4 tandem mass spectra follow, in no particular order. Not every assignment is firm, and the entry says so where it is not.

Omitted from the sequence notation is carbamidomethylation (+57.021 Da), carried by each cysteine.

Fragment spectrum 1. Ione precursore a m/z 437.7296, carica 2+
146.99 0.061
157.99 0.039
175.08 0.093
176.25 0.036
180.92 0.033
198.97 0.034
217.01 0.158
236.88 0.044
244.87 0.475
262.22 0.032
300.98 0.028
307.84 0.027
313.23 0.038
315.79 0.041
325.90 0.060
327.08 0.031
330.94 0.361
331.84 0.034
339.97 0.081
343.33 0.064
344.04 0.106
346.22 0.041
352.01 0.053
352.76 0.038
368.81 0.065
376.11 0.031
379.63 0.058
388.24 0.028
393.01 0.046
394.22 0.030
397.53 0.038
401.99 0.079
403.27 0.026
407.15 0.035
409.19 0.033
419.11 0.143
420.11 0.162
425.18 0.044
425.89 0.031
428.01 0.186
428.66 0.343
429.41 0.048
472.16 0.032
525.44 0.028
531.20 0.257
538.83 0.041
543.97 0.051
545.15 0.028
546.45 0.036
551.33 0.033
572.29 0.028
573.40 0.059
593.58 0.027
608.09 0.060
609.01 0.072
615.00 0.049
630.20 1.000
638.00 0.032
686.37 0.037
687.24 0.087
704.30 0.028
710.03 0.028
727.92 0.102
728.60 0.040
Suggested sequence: DEVEAAIK
Assignment confidence: 0.99
Other contenders: -
Fragment ions:
146.99 0.061 = y1
157.99 0.039 = n/a
175.08 0.093 = n/a
176.25 0.036 = n/a
180.92 0.033 = n/a
198.97 0.034 = n/a
217.01 0.158 = a2
236.88 0.044 = n/a
244.87 0.475 = b2
262.22 0.032 = n/a
300.98 0.028 = n/a
307.84 0.027 = n/a
313.23 0.038 = n/a
315.79 0.041 = n/a
325.90 0.060 = b3-H2O
327.08 0.031 = n/a
330.94 0.361 = y3
331.84 0.034 = n/a
339.97 0.081 = n/a
343.33 0.064 = n/a
344.04 0.106 = b3
346.22 0.041 = n/a
352.01 0.053 = n/a
352.76 0.038 = n/a
368.81 0.065 = n/a
376.11 0.031 = n/a
379.63 0.058 = n/a
388.24 0.028 = n/a
393.01 0.046 = n/a
394.22 0.030 = n/a
397.53 0.038 = n/a
401.99 0.079 = y4
403.27 0.026 = n/a
407.15 0.035 = n/a
409.19 0.033 = n/a
419.11 0.143 = n/a
420.11 0.162 = n/a
425.18 0.044 = n/a
425.89 0.031 = n/a
428.01 0.186 = n/a
428.66 0.343 = p-H2O^2+
429.41 0.048 = n/a
472.16 0.032 = n/a
525.44 0.028 = n/a
531.20 0.257 = y5
538.83 0.041 = n/a
543.97 0.051 = b5
545.15 0.028 = n/a
546.45 0.036 = n/a
551.33 0.033 = n/a
572.29 0.028 = n/a
573.40 0.059 = n/a
593.58 0.027 = n/a
608.09 0.060 = n/a
609.01 0.072 = n/a
615.00 0.049 = b6
630.20 1.000 = y6
638.00 0.032 = n/a
686.37 0.037 = n/a
687.24 0.087 = n/a
704.30 0.028 = n/a
710.03 0.028 = n/a
727.92 0.102 = b7
728.60 0.040 = n/a

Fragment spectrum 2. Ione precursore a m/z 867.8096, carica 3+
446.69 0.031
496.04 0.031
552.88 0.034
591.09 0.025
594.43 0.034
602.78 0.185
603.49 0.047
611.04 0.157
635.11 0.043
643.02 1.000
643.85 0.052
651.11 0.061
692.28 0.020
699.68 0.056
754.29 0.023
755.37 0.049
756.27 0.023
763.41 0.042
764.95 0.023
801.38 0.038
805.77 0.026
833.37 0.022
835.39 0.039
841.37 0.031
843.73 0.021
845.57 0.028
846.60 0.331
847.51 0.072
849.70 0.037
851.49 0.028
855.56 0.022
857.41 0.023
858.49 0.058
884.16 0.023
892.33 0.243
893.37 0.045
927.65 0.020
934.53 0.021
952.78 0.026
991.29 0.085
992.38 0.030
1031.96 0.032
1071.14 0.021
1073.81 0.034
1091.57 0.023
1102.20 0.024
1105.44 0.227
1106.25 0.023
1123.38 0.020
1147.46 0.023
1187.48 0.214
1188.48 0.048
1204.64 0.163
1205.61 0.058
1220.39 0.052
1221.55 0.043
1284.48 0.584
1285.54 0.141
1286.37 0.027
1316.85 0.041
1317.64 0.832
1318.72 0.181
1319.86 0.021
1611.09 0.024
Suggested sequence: (pyro)-QLRPLTAEVNVLPPVVHGSAM(ox)FAR
Assignment confidence: 0.99
Other contenders: -
Fragment ions:
446.69 0.031 = n/a
496.04 0.031 = n/a
552.88 0.034 = n/a
591.09 0.025 = n/a
594.43 0.034 = n/a
602.78 0.185 = b11^2+
603.49 0.047 = n/a
611.04 0.157 = y5
635.11 0.043 = n/a
643.02 1.000 = y12^2+
643.85 0.052 = n/a
651.11 0.061 = n/a
692.28 0.020 = b6
699.68 0.056 = n/a
754.29 0.023 = n/a
755.37 0.049 = n/a
756.27 0.023 = n/a
763.41 0.042 = b7
764.95 0.023 = n/a
801.38 0.038 = n/a
805.77 0.026 = n/a
833.37 0.022 = n/a
835.39 0.039 = n/a
841.37 0.031 = n/a
843.73 0.021 = n/a
845.57 0.028 = n/a
846.60 0.331 = b16-H2O^2+ or y16-H2O^2+
847.51 0.072 = n/a
849.70 0.037 = n/a
851.49 0.028 = n/a
855.56 0.022 = n/a
857.41 0.023 = n/a
858.49 0.058 = n/a
884.16 0.023 = n/a
892.33 0.243 = b8 or y8
893.37 0.045 = n/a
927.65 0.020 = n/a
934.53 0.021 = n/a
952.78 0.026 = n/a
991.29 0.085 = y9
992.38 0.030 = y9 isotope
1031.96 0.032 = n/a
1071.14 0.021 = n/a
1073.81 0.034 = n/a
1091.57 0.023 = n/a
1102.20 0.024 = n/a
1105.44 0.227 = b10
1106.25 0.023 = b10 isotope
1123.38 0.020 = n/a
1147.46 0.023 = n/a
1187.48 0.214 = y11
1188.48 0.048 = y11 isotope
1204.64 0.163 = b11
1205.61 0.058 = b11 isotope
1220.39 0.052 = n/a
1221.55 0.043 = n/a
1284.48 0.584 = y12
1285.54 0.141 = y12 isotope
1286.37 0.027 = n/a
1316.85 0.041 = n/a
1317.64 0.832 = b12
1318.72 0.181 = b12 isotope
1319.86 0.021 = n/a
1611.09 0.024 = n/a

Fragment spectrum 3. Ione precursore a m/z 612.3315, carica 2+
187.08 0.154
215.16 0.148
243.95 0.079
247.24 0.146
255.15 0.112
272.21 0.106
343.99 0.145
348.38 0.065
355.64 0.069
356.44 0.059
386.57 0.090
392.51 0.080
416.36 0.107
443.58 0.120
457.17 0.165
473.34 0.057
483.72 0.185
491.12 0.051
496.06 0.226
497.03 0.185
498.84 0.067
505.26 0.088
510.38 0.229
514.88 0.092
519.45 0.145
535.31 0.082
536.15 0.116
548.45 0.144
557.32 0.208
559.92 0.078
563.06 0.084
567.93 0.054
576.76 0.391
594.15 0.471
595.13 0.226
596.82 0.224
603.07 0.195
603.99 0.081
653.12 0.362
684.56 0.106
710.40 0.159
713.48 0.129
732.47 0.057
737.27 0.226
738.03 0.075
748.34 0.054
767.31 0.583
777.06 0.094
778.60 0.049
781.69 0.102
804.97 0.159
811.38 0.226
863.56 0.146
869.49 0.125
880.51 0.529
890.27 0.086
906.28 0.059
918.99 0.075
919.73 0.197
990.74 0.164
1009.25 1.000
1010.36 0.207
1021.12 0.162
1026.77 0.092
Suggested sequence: TIEIGELYTGK
Assignment confidence: 0.98
Other contenders: -
Fragment ions:
187.08 0.154 = a2 or y2-NH3
215.16 0.148 = b2
243.95 0.079 = n/a
247.24 0.146 = n/a
255.15 0.112 = n/a
272.21 0.106 = n/a
343.99 0.145 = b3
348.38 0.065 = n/a
355.64 0.069 = y6^2+
356.44 0.059 = n/a
386.57 0.090 = n/a
392.51 0.080 = n/a
416.36 0.107 = n/a
443.58 0.120 = n/a
457.17 0.165 = b4
473.34 0.057 = n/a
483.72 0.185 = n/a
491.12 0.051 = n/a
496.06 0.226 = n/a
497.03 0.185 = n/a
498.84 0.067 = n/a
505.26 0.088 = y9^2+
510.38 0.229 = n/a
514.88 0.092 = n/a
519.45 0.145 = n/a
535.31 0.082 = n/a
536.15 0.116 = n/a
548.45 0.144 = n/a
557.32 0.208 = n/a
559.92 0.078 = n/a
563.06 0.084 = n/a
567.93 0.054 = n/a
576.76 0.391 = n/a
594.15 0.471 = n/a
595.13 0.226 = n/a
596.82 0.224 = n/a
603.07 0.195 = n/a
603.99 0.081 = n/a
653.12 0.362 = n/a
684.56 0.106 = n/a
710.40 0.159 = y6
713.48 0.129 = n/a
732.47 0.057 = n/a
737.27 0.226 = n/a
738.03 0.075 = n/a
748.34 0.054 = n/a
767.31 0.583 = y7
777.06 0.094 = n/a
778.60 0.049 = n/a
781.69 0.102 = n/a
804.97 0.159 = n/a
811.38 0.226 = n/a
863.56 0.146 = y8-NH3
869.49 0.125 = n/a
880.51 0.529 = y8
890.27 0.086 = n/a
906.28 0.059 = n/a
918.99 0.075 = n/a
919.73 0.197 = n/a
990.74 0.164 = n/a
1009.25 1.000 = y9
1010.36 0.207 = y9 isotope
1021.12 0.162 = n/a
1026.77 0.092 = n/a

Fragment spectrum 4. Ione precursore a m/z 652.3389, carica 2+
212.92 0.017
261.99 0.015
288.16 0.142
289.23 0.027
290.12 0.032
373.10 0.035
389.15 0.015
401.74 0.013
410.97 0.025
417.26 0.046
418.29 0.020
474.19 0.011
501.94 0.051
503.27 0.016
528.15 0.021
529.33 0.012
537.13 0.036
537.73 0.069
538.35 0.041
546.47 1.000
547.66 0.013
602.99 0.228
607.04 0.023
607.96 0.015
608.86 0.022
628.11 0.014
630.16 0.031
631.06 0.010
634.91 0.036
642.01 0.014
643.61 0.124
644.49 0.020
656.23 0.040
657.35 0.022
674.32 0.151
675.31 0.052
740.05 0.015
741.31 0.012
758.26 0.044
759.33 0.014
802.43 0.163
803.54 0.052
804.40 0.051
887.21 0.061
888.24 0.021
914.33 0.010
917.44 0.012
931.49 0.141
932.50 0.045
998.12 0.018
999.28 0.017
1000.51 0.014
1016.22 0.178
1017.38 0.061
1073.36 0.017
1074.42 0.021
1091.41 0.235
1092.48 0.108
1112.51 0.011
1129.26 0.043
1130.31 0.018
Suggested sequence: VICEKQEELR
Assignment confidence: 0.50
Other contenders: VLCEKQEELR [0.50]
These differ only by I and L, which have the same mass.
Fragment ions for the first candidate:
212.92 0.017 = n/a
261.99 0.015 = n/a
288.16 0.142 = y2
289.23 0.027 = n/a
290.12 0.032 = n/a
373.10 0.035 = b3
389.15 0.015 = n/a
401.74 0.013 = n/a
410.97 0.025 = n/a
417.26 0.046 = y3
418.29 0.020 = n/a
474.19 0.011 = n/a
501.94 0.051 = n/a
503.27 0.016 = n/a
528.15 0.021 = y4-H2O
529.33 0.012 = n/a
537.13 0.036 = n/a
537.73 0.069 = n/a
538.35 0.041 = n/a
546.47 1.000 = y8^2+ or y4
547.66 0.013 = n/a
602.99 0.228 = y9^2+
607.04 0.023 = n/a
607.96 0.015 = n/a
608.86 0.022 = n/a
628.11 0.014 = n/a
630.16 0.031 = b5
631.06 0.010 = b5 isotope
634.91 0.036 = n/a
642.01 0.014 = n/a
643.61 0.124 = n/a
644.49 0.020 = n/a
656.23 0.040 = y5-H2O
657.35 0.022 = n/a
674.32 0.151 = y5
675.31 0.052 = y5 isotope
740.05 0.015 = n/a
741.31 0.012 = n/a
758.26 0.044 = b6
759.33 0.014 = b6 isotope
802.43 0.163 = y6
803.54 0.052 = y6 isotope
804.40 0.051 = n/a
887.21 0.061 = b7
888.24 0.021 = b7 isotope
914.33 0.010 = n/a
917.44 0.012 = n/a
931.49 0.141 = y7
932.50 0.045 = y7 isotope
998.12 0.018 = n/a
999.28 0.017 = n/a
1000.51 0.014 = n/a
1016.22 0.178 = b8
1017.38 0.061 = b8 isotope
1073.36 0.017 = n/a
1074.42 0.021 = y8-NH3
1091.41 0.235 = y8
1092.48 0.108 = y8 isotope
1112.51 0.011 = n/a
1129.26 0.043 = n/a
1130.31 0.018 = n/a

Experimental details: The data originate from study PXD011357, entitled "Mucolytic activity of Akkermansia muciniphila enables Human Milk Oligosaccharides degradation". The sample comes from Akkermansia muciniphila ATCC BAA-835. Enzyme used for proteolysis: trypsin. Instrument used: LTQ Orbitrap. Fragmentation used: CID. Expect fragment mass errors of up to 0.5 m/z.